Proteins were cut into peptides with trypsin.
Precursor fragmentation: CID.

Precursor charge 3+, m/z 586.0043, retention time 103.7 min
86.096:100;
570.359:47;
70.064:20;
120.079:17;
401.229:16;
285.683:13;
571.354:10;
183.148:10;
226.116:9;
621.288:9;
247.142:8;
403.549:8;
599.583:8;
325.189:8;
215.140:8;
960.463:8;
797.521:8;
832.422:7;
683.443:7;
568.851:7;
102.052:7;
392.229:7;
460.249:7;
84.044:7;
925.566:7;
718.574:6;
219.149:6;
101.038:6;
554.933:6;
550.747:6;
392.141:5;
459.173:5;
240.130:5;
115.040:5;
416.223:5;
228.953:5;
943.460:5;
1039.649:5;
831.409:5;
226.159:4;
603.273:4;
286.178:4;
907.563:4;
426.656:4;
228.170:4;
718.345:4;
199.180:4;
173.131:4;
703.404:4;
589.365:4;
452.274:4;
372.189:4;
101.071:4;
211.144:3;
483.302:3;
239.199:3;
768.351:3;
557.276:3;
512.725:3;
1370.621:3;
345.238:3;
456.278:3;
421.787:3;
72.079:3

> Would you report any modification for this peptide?
Negative.

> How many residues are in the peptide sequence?
Peptide length = 16 residues.

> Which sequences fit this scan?
VFGTTDPLEIIPQVVK [confident, 99%]

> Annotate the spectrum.
immonium P	70.064
immonium V	72.079
immonium E-18	84.044
immonium L/I	86.096
immonium Q	101.071
immonium F	120.079
y3^2	173.131
PL-28 internal	183.148
PL internal	211.144
a2	219.149
PQ internal	226.116
y2-18	228.170
b2	247.142
y5^2	285.683
y4-17	456.278
y5	570.359
b6-18	603.273
b6	621.288
y6	683.443
b7	718.345
b8	831.409
y8-18	907.563
y8	925.566
b9	960.463

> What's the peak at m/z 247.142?
Ion b2 is the peak at m/z 247.142: the first 2 residues (VF), charge 1+.

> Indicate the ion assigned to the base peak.
At m/z 86.096 the ion is immonium L/I, which denotes the immonium ion of leucine or isoleucine.